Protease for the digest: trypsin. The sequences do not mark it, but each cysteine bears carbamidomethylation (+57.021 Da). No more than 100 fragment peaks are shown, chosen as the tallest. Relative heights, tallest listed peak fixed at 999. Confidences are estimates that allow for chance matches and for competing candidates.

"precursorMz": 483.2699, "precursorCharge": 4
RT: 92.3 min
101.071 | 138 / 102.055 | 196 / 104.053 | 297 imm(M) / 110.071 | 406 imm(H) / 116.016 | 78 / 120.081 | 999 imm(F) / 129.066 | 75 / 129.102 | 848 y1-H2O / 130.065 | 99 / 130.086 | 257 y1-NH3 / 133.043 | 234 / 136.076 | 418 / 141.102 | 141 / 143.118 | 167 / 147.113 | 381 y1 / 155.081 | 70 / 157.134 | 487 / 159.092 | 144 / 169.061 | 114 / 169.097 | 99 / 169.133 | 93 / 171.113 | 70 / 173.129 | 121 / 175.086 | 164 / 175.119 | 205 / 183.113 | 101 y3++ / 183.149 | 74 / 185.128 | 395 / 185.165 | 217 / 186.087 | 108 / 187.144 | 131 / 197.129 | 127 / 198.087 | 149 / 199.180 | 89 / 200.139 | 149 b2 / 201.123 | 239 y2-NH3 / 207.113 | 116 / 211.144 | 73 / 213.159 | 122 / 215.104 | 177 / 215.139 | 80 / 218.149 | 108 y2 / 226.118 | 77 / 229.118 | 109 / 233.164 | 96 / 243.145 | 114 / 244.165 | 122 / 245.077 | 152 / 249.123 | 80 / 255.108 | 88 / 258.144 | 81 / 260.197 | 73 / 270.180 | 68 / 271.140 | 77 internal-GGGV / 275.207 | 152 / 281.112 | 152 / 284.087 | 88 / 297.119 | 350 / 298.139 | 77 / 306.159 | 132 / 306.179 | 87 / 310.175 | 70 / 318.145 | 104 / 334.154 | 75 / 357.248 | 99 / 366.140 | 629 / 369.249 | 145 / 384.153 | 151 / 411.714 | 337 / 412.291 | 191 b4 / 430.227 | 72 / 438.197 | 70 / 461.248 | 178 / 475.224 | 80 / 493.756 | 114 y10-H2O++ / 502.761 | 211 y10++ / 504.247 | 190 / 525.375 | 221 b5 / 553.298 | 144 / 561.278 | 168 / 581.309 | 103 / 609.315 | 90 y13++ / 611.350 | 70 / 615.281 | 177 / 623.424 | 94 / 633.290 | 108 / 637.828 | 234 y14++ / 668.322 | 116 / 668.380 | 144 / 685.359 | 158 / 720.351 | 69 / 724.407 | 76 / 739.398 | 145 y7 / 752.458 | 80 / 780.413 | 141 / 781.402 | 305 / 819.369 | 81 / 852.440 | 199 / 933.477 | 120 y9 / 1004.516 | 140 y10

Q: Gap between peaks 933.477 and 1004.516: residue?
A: Gap 71.039: alanine (A), residue mass 71.037.

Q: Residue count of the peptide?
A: Peptide length = 20 residues.

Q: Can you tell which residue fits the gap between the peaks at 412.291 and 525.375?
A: Here the gap is 113.084, a match for leucine or isoleucine (L/I) with its residue mass of 113.084.

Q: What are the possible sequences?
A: AKLVIMGGGVAGHTTATFAK (secure)

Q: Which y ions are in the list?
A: y1, y2, y3, y7, y9, y10, y13 and y14.

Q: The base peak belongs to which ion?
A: What appears at m/z 120.081 is imm(F), namely the immonium ion of phenylalanine.

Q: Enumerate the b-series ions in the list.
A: b2, b4 and b5.

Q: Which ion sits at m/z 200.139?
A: Peak at m/z 200.139, assigned b2: the first 2 residues (AK), charge 1+.